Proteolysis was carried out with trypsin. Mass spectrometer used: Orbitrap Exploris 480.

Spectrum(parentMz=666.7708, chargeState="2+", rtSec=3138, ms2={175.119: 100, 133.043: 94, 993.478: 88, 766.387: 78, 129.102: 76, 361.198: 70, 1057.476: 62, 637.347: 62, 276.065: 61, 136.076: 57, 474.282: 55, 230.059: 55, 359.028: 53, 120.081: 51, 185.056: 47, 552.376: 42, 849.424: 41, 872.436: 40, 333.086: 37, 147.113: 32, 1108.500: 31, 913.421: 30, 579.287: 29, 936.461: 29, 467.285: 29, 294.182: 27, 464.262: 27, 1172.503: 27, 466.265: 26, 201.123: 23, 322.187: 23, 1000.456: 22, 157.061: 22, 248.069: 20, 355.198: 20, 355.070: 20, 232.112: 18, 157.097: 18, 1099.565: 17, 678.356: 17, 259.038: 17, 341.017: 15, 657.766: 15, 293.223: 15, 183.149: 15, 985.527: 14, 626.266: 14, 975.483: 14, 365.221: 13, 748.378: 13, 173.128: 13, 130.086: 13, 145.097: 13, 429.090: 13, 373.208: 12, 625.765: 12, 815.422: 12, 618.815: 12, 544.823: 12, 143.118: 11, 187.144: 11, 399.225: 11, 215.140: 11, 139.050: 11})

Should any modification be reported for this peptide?
Yes: carbamidomethylation on C1 and oxidation on M5.

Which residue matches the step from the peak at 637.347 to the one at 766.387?
Difference 129.040, in line with glutamate (E) (residue mass 129.043).

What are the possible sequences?
C(+57.02)DGSM(+15.99)EYLWR (very strong, 99%)

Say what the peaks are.
a1 133.043; imm Y 136.076; y1 175.119; a2 248.069; b2 276.065; b3 333.086; y2 361.198; y3 474.282; y4 637.347; precursor-H2O²⁺ 657.766; y5-H2O 748.378; y5 766.387; y6-CH4SO 849.424; y6 913.421; y7-CH4SO 936.461; y8-CH4SO 993.478; y7 1000.456; y8 1057.476; y9-CH4SO 1108.500; y9 1172.503

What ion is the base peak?
m/z 175.119 corresponds to y1, i.e. the last residue (R), charge 1+.

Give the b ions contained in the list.
b2 and b3.

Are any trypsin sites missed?
Missed sites: 0.